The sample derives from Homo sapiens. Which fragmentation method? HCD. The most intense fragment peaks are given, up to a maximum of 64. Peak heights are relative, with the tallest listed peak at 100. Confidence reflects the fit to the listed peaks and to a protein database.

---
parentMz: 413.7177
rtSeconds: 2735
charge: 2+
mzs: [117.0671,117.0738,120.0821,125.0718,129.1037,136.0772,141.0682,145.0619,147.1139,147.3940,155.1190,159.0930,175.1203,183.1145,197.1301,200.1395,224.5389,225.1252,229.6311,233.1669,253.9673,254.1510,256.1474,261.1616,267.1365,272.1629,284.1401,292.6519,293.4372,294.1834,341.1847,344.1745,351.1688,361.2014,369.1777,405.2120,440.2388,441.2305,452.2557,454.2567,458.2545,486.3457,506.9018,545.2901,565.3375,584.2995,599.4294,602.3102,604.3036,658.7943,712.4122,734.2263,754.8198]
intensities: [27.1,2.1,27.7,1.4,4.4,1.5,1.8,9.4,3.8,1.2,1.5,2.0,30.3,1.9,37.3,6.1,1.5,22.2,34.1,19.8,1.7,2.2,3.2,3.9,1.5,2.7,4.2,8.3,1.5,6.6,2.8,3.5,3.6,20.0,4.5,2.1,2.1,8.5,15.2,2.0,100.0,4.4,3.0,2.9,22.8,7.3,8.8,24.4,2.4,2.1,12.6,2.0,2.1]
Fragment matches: 117.0671 -> internal-GS-CO | 145.0619 -> internal-GS | 159.0930 -> imm. W | 175.1203 -> y1 | 197.1301 -> a2 | 225.1252 -> b2 | 254.1510 -> a3 | 256.1474 -> internal-PW-CO | 284.1401 -> internal-PW | 292.6519 -> y5-H2O^2+ | 341.1847 -> a4 | 344.1745 -> y2-NH3 | 351.1688 -> b4-H2O | 361.2014 -> y2 | 369.1777 -> b4 | 441.2305 -> y3-NH3 | 458.2545 -> y3 | 545.2901 -> y4 | 584.2995 -> y5-H2O | 602.3102 -> y5
Possible peptides:
1. [-17.0265]-QLGSPWR - low
2. [-17.0265]-QIGSPWR - low
These differ only by I and L, which have the same mass.
Neutral mass: 825.421 Da